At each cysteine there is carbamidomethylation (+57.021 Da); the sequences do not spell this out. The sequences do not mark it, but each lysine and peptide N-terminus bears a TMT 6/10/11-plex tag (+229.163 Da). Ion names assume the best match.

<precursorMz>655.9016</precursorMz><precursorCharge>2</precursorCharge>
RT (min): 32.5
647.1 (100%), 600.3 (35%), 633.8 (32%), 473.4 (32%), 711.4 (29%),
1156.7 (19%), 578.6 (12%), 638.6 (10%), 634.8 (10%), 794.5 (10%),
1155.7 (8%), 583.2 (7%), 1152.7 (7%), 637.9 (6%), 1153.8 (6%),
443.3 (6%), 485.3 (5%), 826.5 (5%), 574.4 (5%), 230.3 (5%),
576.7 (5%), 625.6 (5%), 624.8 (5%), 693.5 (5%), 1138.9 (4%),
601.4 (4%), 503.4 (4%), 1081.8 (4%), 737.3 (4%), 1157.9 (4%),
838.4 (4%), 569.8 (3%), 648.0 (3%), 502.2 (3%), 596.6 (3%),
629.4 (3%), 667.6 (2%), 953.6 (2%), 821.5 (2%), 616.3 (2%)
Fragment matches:
* 473.4 = y2
* 485.3 = b2
* 574.4 = y3
* 583.2 = b3-NH3
* 600.3 = b3
* 601.4 = b3 M+1
* 647.1 = p-H2O 2+
* 693.5 = y4-H2O
* 711.4 = y4
* 737.3 = b4
* 821.5 = b5-NH3
* 826.5 = y5
* 838.4 = b5
Best match: VRDHTPK
ID confidence: near certain
PTMs: only the fixed ones
Molecular formula: C52[13C]8H101N15[15N]2O15
Calculated mass: 1309.7872 Da
Bonds covered: 4 of 6
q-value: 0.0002
Source protein: Small subunit ribosomal protein S30e (PAPYR_7495, A0ABQ8UI56)
Location: 321-327
Protein's organism: Paratrimastix pyriformis
Order not shown by the fragments: V1-R2, P6-K7

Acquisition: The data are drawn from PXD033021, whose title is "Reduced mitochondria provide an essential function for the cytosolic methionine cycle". Derived from Paratrimastix pyriformis. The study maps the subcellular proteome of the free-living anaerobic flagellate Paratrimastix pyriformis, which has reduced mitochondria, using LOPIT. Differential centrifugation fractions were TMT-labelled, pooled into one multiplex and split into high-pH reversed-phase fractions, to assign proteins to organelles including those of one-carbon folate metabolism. Sample details: material: cells; tmt channels: differential centrifugation subcellular fractions (LOPIT). The digest was prepared with trypsin. MS2 spectra: CID, acquired on Orbitrap Fusion. Fragments were measured at unit resolution, so match them within 0.5 m/z.